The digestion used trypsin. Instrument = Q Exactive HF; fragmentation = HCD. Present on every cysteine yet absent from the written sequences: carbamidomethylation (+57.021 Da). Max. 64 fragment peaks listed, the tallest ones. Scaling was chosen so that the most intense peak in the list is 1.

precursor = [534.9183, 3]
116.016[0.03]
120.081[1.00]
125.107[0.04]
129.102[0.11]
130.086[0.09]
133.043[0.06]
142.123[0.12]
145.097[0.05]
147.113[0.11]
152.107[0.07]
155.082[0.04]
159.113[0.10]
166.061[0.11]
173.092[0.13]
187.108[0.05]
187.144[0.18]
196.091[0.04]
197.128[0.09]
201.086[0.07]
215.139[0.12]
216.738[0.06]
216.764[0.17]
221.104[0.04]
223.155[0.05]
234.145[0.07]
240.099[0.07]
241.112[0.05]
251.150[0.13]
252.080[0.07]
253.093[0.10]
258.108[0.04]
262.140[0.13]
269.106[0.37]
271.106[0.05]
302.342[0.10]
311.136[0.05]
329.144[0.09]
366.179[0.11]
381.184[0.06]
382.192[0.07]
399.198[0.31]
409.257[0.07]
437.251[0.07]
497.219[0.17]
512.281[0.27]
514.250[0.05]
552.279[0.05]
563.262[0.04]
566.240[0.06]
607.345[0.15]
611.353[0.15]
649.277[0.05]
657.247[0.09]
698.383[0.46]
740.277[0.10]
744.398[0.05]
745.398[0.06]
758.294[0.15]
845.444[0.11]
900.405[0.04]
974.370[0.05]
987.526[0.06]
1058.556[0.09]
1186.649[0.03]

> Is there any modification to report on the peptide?
No, there is none to report.

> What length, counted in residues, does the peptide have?
13 residues in total.

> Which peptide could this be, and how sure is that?
MHLDCTFSVLHDK
Conf.: 99%

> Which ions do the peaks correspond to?
- 120.08: imm(F)
- 129.10: y1-18
- 130.09: y1-17
- 133.04: imm(C(cam))
- 147.11: y1
- 159.11: int(SV-28)
- 187.11: int(SV)
- 223.16: int(HL-28)
- 241.11: a2
- 251.15: int(HL)
- 253.09: int(HD)
- 262.14: y2
- 269.11: b2
- 366.18: int(HLD)
- 381.18: y3-18
- 382.19: b3
- 399.20: y3
- 437.25: int(SVLH)
- 497.22: b4
- 512.28: y4
- 611.35: y5
- 657.25: b5
- 698.38: y6
- 740.28: b6-18
- 758.29: b6
- 845.44: y7

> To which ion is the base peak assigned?
The peak at m/z 120.081 is assigned to imm(F), which represents the immonium ion of phenylalanine.